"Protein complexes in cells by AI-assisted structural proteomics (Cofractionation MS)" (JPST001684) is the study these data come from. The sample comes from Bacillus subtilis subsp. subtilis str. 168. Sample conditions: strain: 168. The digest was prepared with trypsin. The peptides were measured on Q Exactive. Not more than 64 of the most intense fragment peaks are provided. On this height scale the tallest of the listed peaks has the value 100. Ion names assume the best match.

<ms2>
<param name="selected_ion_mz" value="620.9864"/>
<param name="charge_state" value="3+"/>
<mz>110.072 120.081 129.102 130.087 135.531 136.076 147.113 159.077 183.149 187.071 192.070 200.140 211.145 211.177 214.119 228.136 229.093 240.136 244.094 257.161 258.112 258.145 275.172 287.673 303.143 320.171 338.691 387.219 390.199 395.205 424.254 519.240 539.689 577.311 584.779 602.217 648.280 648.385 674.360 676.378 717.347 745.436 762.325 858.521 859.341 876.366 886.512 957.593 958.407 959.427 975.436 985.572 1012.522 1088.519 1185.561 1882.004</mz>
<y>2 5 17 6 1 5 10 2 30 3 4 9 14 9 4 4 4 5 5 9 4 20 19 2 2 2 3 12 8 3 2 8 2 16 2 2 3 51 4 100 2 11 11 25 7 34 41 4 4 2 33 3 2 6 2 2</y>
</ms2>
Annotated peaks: {"129.102": "y1-H2O", "130.087": "y1-NH3", "136.076": "Y immonium", "147.113": "y1", "183.149": "internal PI-CO", "211.145": "internal PI", "214.119": "internal VN", "229.093": "internal NN", "244.094": "internal NE", "257.161": "y2-H2O", "258.145": "y2-NH3", "275.172": "y2", "303.143": "b2-NH3", "320.171": "b2", "338.691": "b6^2+", "387.219": "b7^2+", "390.199": "y3", "424.254": "internal PIVN", "519.240": "y4", "577.311": "b5", "584.779": "y10-NH3^2+", "648.280": "y5", "648.385": "a6", "676.378": "b6", "762.325": "y6", "858.521": "a8", "859.341": "y7-NH3", "876.366": "y7", "886.512": "b8", "957.593": "a9", "958.407": "y8-NH3", "975.436": "y8", "985.572": "b9", "1088.519": "y9", "1185.561": "y10"}
Possible sequences:
* YRISGVPIVNNEEDQK (99%)
Chemical formula: C80H129N23O28
Theoretical neutral mass: 1859.9377 Da
Explained intensity: 87%
Residues whose order the peaks leave open: Y1-R2, I3-G5